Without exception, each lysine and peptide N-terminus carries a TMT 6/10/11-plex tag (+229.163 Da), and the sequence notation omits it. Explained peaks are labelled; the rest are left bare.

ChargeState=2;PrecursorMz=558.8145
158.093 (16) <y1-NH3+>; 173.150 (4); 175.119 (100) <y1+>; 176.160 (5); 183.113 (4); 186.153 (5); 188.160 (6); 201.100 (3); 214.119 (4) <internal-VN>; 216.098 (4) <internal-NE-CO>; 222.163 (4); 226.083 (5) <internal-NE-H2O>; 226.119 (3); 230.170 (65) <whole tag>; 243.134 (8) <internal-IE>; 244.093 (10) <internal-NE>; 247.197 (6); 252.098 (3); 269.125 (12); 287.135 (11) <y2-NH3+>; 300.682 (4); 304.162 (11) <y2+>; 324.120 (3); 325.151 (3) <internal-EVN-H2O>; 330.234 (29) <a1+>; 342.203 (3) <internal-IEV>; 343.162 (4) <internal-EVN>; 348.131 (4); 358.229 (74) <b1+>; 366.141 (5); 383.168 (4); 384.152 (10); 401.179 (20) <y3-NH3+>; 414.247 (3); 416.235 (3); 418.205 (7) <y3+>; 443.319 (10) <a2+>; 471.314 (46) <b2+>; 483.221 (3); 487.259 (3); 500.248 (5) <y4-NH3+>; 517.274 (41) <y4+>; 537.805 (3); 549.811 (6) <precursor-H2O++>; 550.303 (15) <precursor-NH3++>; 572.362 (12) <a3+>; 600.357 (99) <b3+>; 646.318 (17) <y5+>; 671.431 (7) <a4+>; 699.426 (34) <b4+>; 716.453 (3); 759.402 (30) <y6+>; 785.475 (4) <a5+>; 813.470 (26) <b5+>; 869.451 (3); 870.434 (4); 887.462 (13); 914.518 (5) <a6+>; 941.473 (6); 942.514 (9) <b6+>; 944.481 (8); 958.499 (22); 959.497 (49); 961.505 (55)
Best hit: QIEVNER [very high, 99%]
Mods: only the fixed ones | Formula: C44[13C]4H82N13[15N]O16 | Precursor error: +0.6 ppm | Backbone bonds with an ion: 6 of 6 | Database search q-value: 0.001 | Protein: Junctophilin (jp, Q966S5) | Taxon: Drosophila melanogaster | Order taken from the database: none

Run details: Species sampled: Drosophila melanogaster. Experimental condition: run type: fraction series; strain: w1118; material: thorax (skeletal muscle), male; mixed conditions: age 1 week and 8 weeks; fraction: 3. enzyme=trypsin. MS instrument: Orbitrap Fusion | fragmentation: HCD.